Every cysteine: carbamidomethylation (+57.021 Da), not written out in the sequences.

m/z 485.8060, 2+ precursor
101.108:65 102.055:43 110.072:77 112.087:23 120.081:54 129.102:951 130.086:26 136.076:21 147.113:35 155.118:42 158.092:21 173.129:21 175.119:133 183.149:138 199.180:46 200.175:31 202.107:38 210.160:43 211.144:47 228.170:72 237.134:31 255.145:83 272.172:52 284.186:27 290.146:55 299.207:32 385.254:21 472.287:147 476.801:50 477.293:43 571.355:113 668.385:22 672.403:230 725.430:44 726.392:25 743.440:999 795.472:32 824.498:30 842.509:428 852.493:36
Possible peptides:
#1 KVAGAATPKK 0.90
PTMs: none; Molecular formula: C43H79N13O12; Theoretical neutral mass: 969.5971 Da; Matched intensity: 71%; From protein: Histone H1.3 (H1-3, P16402); Protein's organism: Homo sapiens; Measured neutral mass: 969.597 Da; Order taken from the database: G4-K9
Peak annotations: 101.108: a1, 129.102: y1-H2O, 130.086: y1-NH3, 147.113: y1, 200.175: a2, 210.160: b2-H2O, 211.144: b2-NH3, 228.170: b2, 299.207: b3, 476.801: p-H2O^2+, 477.293: p-NH3^2+, 672.403: y7, 725.430: y8-H2O, 743.440: y8, 824.498: b9, 842.509: y9

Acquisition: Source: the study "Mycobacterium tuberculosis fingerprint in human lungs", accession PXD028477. Organisms in this study: Homo sapiens and Mycobacterium tuberculosis H37Rv. EBC lyophilised; 35 µg protein in 5% SDS, TCEP/chloroacetamide, S-Trap trypsin digestion; nanoLC C18 50 cm, 60 min gradient, Q Exactive HF-X DDA top12 HCD; Mascot search against human and M. tuberculosis H37Rv. Digestion of the proteins employed trypsin. Measurements were performed with Q Exactive HF-X as the instrument.